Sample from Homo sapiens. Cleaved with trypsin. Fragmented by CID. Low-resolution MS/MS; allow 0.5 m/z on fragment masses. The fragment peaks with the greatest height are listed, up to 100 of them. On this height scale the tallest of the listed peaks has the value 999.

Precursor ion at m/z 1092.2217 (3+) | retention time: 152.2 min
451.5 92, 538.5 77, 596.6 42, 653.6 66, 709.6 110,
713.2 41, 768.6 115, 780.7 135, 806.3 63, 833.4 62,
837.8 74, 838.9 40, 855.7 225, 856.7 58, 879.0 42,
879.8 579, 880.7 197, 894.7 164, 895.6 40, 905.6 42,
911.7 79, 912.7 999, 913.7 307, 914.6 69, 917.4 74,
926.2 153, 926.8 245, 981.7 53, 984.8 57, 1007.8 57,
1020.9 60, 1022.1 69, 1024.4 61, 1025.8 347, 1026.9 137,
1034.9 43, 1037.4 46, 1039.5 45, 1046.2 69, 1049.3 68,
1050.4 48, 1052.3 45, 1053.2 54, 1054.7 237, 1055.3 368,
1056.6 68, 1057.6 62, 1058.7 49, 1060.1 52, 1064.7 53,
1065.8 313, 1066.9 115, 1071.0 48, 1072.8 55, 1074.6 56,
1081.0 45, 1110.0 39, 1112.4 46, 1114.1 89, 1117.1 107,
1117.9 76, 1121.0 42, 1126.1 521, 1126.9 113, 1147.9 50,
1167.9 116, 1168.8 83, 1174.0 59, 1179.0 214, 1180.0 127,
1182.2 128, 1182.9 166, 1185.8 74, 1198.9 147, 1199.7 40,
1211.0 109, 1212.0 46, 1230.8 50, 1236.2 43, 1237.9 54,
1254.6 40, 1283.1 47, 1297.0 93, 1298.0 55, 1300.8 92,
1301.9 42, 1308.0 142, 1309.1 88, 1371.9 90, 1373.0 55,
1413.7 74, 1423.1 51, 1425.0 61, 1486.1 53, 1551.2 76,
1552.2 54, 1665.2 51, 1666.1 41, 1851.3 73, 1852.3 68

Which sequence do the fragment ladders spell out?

The uncharged mass of the precursor at m/z 1092.2217 (3+) is 3273.643 Da.

y ions: C-terminus first, starting mass water plus a proton (19.018):
y1 451.5: +432.5 = K(+304.21)
y2 538.5: +87.0 = S
y3 653.6: +115.1 = D
y4 768.6: +115.0 = D
y5 855.7: +87.1 = S
y6 912.7: +57.0 = G
y7 1025.8: +113.1 = L/I
y9 1167.9: +142.1 = a mass that would fit A + A
y10 1297.0: +129.1 = E
y11 1425.0: +128.0 = Q
From the final y ion to the full peptide (MH+): 1849.7 = residues left unassigned

b-ion series, N-terminus onward, starting at 1.007 (a proton):
b2 596.6: +595.6 = possibly C(+57.02) + M, or Q + Y, after taking off the terminal +304.21
b3 709.6: +113.0 = L/I
b4 780.7: +71.1 = A
b5 879.8: +99.1 = V
b6 1065.8: +186.0 = W
b7 1179.0: +113.2 = L/I
b8 1308.0: +129.0 = E
b9 1423.1: +115.1 = D
b10 1551.2: +128.1 = Q
b11 1665.2: +114.0 = N
b12 1851.3: +186.1 = W

Result: <595.6>LAVWLEDQNWQE<142.1>LGSDDSK(tmtpro), incomplete where a mass is shown. Any L could be I.

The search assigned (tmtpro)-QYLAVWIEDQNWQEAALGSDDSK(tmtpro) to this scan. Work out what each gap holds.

The gap of 595.6 is (tmtpro)-QY, calculated 595.329.
The gap of 142.1 is AA, calculated 142.074.
The whole peptide comes to 3273.644 Da, against 3273.643 measured.

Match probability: 99%
What each peak is:
ion	m/z
y1	451.5
y2	538.5
b2	596.6
y3	653.6
b3	709.6
y11++	713.2
y4	768.6
b4	780.7
y12++	806.3
y5	855.7
y5 M+1	856.7
b5	879.8
b5 M+1	880.7
y6-H2O	894.7
y6-H2O M+1	895.6
y6	912.7
y6 M+1	913.7
b12++	926.2
y15++	984.8
y7-H2O	1007.8
y7	1025.8
y7 M+1	1026.9
y16++	1049.3
b14++	1054.7
b6	1065.8
b6 M+1	1066.9
b16++	1126.1
y9	1167.9
y9 M+1	1168.8
b7	1179.0
b7 M+1	1180.0
b17++	1182.2
y18++	1198.9
b18++	1211.0
y10	1297.0
y10 M+1	1298.0
b8	1308.0
b8 M+1	1309.1
b9	1423.1
y11	1425.0
b10	1551.2
b10 M+1	1552.2
b11	1665.2
b11 M+1	1666.1
b12	1851.3
b12 M+1	1852.3